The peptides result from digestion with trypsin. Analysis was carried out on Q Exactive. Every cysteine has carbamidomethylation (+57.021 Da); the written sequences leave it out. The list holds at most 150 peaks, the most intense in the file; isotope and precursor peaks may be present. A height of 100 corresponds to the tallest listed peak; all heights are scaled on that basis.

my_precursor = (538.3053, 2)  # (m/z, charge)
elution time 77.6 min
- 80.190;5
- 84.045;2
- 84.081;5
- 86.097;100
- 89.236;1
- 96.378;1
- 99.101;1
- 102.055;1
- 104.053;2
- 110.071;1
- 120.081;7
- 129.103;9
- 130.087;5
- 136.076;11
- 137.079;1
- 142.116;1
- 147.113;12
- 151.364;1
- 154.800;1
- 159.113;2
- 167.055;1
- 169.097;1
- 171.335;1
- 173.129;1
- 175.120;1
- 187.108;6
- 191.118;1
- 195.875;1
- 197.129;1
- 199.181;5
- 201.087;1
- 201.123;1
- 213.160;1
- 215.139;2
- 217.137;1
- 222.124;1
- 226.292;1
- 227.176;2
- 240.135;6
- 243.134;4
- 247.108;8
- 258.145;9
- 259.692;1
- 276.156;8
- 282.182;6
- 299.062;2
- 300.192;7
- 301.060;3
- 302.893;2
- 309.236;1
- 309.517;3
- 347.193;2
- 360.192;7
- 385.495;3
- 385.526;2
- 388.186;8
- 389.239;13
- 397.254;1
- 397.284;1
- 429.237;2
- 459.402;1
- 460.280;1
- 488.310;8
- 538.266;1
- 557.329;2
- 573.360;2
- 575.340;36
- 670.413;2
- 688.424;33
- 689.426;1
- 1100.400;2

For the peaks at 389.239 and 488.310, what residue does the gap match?
The peaks are 99.071 apart, matching valine (V) with residue mass 99.068.

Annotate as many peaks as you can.
86.097 imm. L/I; 575.340 y5; 688.424 y6; 389.239 y3; 147.113 y1; 136.076 imm. Y; 258.145 y2-H2O; 129.103 y1-H2O; 276.156 y2; 388.186 b3; 247.108 a2; 488.310 y4; 300.192 internal LSV; 360.192 a3; 187.108 internal SV; 282.182 internal LSV-H2O; 130.087 y1-NH3; 84.081 imm. K-NH3; 199.181 internal IL-CO; 243.134 internal LE; 215.139 internal LE-CO; 227.176 internal IL; 84.045 a1; 429.237 internal SVLE; 670.413 y6-H2O; 557.329 y5-H2O; 159.113 internal SV-CO; 213.160 internal VL; 169.097 internal SV-H2O; 102.055 imm. E; 201.123 internal LS; 173.129 internal LS-CO; 689.426 y6 M+1; 137.079 imm. Y M+1

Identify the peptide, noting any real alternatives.
(-17.03)-QYILSVLEK
Match confidence: confident, 99%

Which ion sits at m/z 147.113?
m/z 147.113 corresponds to y1, i.e. the last residue (K), charge 1+.